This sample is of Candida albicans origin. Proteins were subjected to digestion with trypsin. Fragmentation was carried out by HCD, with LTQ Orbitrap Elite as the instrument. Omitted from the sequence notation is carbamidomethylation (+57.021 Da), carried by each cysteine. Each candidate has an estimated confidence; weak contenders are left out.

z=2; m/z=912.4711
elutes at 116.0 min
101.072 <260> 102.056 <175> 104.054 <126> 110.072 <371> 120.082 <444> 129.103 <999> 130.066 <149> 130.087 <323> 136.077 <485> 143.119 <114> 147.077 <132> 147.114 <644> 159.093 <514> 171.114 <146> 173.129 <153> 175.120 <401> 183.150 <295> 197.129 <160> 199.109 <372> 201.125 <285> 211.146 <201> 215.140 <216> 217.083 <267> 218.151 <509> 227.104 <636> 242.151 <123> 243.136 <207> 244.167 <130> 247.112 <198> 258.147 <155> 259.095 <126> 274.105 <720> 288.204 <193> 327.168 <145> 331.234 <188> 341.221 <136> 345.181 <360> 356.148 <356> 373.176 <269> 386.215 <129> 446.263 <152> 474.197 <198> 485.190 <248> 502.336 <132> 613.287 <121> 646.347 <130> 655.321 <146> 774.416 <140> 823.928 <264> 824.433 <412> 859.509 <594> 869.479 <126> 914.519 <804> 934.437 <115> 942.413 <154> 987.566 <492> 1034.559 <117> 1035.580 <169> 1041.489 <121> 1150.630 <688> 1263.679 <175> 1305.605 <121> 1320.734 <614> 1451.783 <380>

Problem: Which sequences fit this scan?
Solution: TDGVMGLYQGNSVTLLR (firm)

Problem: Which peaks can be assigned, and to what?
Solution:
y1	175.120
y2	288.204
y4	502.336
y8	859.509
y9	987.566
y10	1150.630
y12	1320.734
y13	1451.783
b2	217.083
b3	274.105
b4	373.176
a4	345.181
imm Q	101.072
imm M	104.054
imm Y	136.077

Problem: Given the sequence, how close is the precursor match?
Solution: The expected m/z is 912.4696, making the error +1.6 ppm.

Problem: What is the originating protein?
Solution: Mitochondrial thiamine pyrophosphate carrier 1 (LEU5, A0A1D8PG00), residues 116 to 132.